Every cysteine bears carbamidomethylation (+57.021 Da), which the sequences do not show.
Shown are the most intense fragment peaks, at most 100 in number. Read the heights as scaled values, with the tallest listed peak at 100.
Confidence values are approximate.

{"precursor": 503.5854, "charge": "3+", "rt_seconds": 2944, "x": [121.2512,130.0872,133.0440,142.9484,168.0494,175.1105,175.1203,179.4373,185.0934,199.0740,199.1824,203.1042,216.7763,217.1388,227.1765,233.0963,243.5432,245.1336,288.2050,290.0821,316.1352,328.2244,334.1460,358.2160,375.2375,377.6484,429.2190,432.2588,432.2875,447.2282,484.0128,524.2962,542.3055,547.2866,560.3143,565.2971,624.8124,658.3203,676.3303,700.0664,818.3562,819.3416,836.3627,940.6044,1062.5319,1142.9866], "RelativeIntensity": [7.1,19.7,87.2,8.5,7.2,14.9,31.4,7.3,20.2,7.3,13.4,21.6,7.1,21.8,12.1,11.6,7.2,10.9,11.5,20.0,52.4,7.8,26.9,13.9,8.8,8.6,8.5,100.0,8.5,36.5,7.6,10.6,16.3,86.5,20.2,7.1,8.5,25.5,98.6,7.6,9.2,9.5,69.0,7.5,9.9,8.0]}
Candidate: TTMILLCEDGSLR
Match confidence: 99%
Mods: only the fixed ones
Calculated mass: 1507.7375 Da
Matched intensity: 85%
Backbone bonds with an ion: 11 of 12
Labelled peaks:
m/z 432.2588: y4
m/z 676.3303: y6
m/z 133.0440: immonium C(cam)
m/z 547.2866: y5
m/z 836.3627: y7
m/z 316.1352: b3-H2O
m/z 447.2282: b4
m/z 175.1203: y1
m/z 334.1460: b3
m/z 658.3203: y6-H2O
m/z 217.1388: MI-CO internal
m/z 203.1042: b2
m/z 560.3143: b5
m/z 185.0934: b2-H2O
m/z 290.0821: CE internal
m/z 542.3055: b5-H2O
m/z 175.1105: a2
m/z 358.2160: MIL internal
m/z 199.1824: IL-CO internal
m/z 227.1765: IL internal
m/z 233.0963: TM internal
m/z 288.2050: y2
m/z 245.1336: MI internal
m/z 1062.5319: y9
m/z 819.3416: y7-NH3
m/z 818.3562: y7-H2O
m/z 375.2375: y3
m/z 429.2190: b4-H2O

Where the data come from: Proteolysis: trypsin. Fragmentation was carried out by HCD, with Orbitrap Exploris 480 as the instrument.